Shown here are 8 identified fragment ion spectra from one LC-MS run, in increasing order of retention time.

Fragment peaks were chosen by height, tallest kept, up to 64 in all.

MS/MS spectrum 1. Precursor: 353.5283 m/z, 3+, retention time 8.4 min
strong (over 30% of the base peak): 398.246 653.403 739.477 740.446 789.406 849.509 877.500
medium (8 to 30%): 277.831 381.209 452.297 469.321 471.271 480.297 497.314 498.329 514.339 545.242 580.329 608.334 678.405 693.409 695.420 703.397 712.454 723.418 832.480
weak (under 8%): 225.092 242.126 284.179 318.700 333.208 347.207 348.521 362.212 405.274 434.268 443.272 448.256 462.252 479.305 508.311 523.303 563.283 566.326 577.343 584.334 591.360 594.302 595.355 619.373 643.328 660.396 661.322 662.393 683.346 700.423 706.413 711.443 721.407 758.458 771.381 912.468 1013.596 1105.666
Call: RLGAVRSHY
Reliability: 99%
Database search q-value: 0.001
Source protein: Xyloside xylosyltransferase 1 (XXYLT1, Q8NBI6)
Order not shown by the fragments: R1-L2, G3-A4
Marked peaks:
  661.322 y5
  789.406 y7
  398.246 b4
  497.314 b5
  653.403 b6
  740.446 b7
  877.500 b8
  545.242 y4-NH3
  643.328 y5-H2O
  771.381 y7-H2O
  479.305 b5-H2O
  480.297 b5-NH3
  318.700 b6-NH3 2+
  723.418 b7-NH3
  362.212 b7-NH3 2+
  469.321 a5
  712.454 a7
  849.509 a8

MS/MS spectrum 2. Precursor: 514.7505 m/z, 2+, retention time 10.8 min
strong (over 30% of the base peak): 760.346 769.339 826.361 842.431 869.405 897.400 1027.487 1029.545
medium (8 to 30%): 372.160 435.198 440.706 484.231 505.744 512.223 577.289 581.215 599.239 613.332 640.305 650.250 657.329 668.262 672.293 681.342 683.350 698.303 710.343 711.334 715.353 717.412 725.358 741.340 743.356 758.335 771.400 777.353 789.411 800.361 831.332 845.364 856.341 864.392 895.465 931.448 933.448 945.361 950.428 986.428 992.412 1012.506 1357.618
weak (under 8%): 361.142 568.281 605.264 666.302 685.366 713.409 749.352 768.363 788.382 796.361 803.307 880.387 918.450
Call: GEPREEAGAL
Reliability: 99%
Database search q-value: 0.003
Source protein: Hypoxia-inducible factor 1-alpha inhibitor (HIF1AN, Q9NWT6)
Order not shown by the fragments: G1-E2, P3-E6
Marked peaks:
  842.431 y8
  698.303 b6
  769.339 b7
  826.361 b8
  897.400 b9
  741.340 a7
  869.405 a9
  505.744 precursor-H2O 2+
  640.305 internal PREEAG

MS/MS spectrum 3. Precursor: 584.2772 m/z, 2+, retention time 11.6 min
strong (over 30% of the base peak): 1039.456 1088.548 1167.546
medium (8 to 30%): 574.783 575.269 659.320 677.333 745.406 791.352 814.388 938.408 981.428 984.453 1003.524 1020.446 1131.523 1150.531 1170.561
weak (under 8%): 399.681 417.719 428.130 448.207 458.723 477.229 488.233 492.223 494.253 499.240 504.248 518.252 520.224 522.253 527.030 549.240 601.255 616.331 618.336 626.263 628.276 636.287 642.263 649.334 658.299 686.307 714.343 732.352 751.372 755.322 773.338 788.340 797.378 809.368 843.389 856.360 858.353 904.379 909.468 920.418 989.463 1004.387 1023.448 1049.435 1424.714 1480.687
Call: KTFYHHTSF
Reliability: 99%
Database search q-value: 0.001
Source protein: Zinc finger protein 823 (ZNF823, P16415)
Order not shown by the fragments: T7-F9
Marked peaks:
  628.276 y5
  791.352 y6
  938.408 y7
  1039.456 y8
  520.224 y8 2+
  677.333 b5
  814.388 b6
  773.338 y6-H2O
  659.320 b5-H2O
  797.378 b6-NH3
  984.453 b8-H2O
  649.334 a5
  575.269 precursor-H2O 2+
  1167.546 precursor
  549.240 internal TFYH

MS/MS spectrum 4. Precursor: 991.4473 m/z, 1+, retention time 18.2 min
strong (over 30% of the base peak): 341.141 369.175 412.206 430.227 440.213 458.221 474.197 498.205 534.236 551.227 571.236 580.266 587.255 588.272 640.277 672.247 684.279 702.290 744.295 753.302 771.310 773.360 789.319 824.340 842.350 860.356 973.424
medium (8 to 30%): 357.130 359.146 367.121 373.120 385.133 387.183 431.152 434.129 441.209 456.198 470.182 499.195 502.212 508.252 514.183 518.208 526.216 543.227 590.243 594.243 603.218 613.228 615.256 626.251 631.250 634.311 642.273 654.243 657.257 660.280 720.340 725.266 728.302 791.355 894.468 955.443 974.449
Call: AEASVEDSAL
Reliability: 99%
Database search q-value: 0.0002
Source protein: Melanoma-associated antigen D1 (MAGED1, Q9Y5V3)
Order not shown by the fragments: A1-A3
Marked peaks:
  534.236 y5
  720.340 y7
  359.146 b4
  458.221 b5
  587.255 b6
  702.290 b7
  789.319 b8
  860.356 b9
  387.183 y4-H2O
  773.360 y8-H2O
  440.213 b5-H2O
  684.279 b7-H2O
  771.310 b8-H2O
  842.350 b9-H2O
  430.227 a5
  973.424 precursor-H2O
  441.209 b5-H2O isotope

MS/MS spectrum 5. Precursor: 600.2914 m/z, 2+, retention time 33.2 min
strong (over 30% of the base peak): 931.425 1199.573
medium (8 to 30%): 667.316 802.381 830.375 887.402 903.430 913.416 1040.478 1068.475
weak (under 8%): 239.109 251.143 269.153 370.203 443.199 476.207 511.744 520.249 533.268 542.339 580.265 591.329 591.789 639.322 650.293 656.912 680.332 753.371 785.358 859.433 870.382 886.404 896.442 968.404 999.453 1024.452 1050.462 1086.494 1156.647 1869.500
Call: RESFFYTHL
Reliability: 99%
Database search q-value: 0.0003
Source protein: Cytoplasmic FMR1-interacting protein 1 (CYFIP1, Q7L576)
Order not shown by the fragments: R1-F4
Marked peaks:
  269.153 y2
  370.203 y3
  533.268 y4
  680.332 y5
  520.249 b4
  667.316 b5
  830.375 b6
  931.425 b7
  1068.475 b8
  251.143 y2-H2O
  896.442 y7-H2O
  650.293 b5-NH3
  913.416 b7-H2O
  1050.462 b8-H2O
  639.322 a5
  802.381 a6
  903.430 a7
  1040.478 a8
  591.789 precursor-NH3 2+
  1199.573 precursor

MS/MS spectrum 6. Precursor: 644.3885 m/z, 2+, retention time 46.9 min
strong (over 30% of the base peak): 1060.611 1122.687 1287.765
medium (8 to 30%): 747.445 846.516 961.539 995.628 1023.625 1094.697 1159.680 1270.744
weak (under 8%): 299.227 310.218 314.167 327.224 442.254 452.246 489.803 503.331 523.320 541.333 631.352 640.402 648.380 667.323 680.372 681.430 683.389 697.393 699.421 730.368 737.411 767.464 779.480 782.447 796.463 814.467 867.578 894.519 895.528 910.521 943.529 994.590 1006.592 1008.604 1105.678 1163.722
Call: KVVDVVRNLVF
Reliability: 99%
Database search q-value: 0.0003
Source protein: Interferon-induced GTP-binding protein Mx1 (MX1, P20591)
Order not shown by the fragments: R7-L9
Marked peaks:
  648.380 y5
  747.445 y6
  846.516 y7
  961.539 y8
  1060.611 y9
  1159.680 y10
  541.333 b5
  640.402 b6
  1023.625 b9
  1122.687 b10
  631.352 y5-NH3
  943.529 y8-H2O
  523.320 b5-H2O
  779.480 b7-NH3
  1006.592 b9-NH3
  1105.678 b10-NH3
  995.628 a9
  1094.697 a10
  1287.765 precursor
  314.167 internal VVD

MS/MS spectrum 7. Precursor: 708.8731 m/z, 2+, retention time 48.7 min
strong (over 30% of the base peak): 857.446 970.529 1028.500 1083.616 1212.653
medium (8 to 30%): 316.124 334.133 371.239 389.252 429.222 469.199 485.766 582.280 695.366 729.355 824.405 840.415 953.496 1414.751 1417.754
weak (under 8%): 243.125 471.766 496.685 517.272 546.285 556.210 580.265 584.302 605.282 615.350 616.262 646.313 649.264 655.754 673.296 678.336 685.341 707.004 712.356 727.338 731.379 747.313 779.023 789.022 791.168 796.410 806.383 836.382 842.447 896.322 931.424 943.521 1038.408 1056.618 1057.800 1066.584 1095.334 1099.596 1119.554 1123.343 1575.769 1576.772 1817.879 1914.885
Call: KIFPENQIIEW
Reliability: 99%
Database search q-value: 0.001
Source protein: Serine/threonine-protein kinase Nek11 (NEK11, Q8NG66)
Order not shown by the fragments: K1-F3, P4-E5, N6-Q7
Marked peaks:
  334.133 y2
  1028.500 y8
  389.252 b3
  615.350 b5
  857.446 b7
  429.222 b7 2+
  970.529 b8
  485.766 b8 2+
  1083.616 b9
  1212.653 b10
  316.124 y2-H2O
  371.239 b3-H2O
  712.356 b6-NH3
  840.415 b7-NH3
  953.496 b8-NH3
  1066.584 b9-NH3
  469.199 internal PENQ
  582.280 internal PENQI
  695.366 internal PENQII

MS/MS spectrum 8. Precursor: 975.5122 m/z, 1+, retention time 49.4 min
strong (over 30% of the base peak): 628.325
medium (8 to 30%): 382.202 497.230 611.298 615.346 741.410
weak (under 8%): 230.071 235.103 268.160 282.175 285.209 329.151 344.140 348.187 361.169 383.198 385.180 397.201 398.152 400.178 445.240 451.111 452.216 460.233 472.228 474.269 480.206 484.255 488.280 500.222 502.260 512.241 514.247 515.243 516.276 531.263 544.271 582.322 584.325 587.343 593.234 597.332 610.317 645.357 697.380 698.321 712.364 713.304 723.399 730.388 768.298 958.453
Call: SFIPAVNDL
Reliability: 99%
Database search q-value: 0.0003
Source protein: HAUS augmin-like complex subunit 1 (HAUS1, Q96CS2)
Order not shown by the fragments: S1-F2, N7-L9
Marked peaks:
  361.169 y3
  460.233 y4
  531.263 y5
  628.325 y6
  741.410 y7
  235.103 b2
  348.187 b3
  445.240 b4
  516.276 b5
  615.346 b6
  514.247 y5-NH3
  610.317 y6-H2O
  611.298 y6-NH3
  723.399 y7-H2O
  597.332 b6-H2O
  712.364 b7-NH3
  488.280 a5
  587.343 a6
  230.071 internal ND
  268.160 internal PAV
  282.175 internal IPA
  382.202 internal PAVN
  400.178 internal AVND
  497.230 internal PAVND
  515.243 y5-NH3 isotope

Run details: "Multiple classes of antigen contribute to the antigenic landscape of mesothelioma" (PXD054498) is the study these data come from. Sample species: Homo sapiens. The workflow contained no protease digestion step. Run on Bruker Daltonics timsTOF series.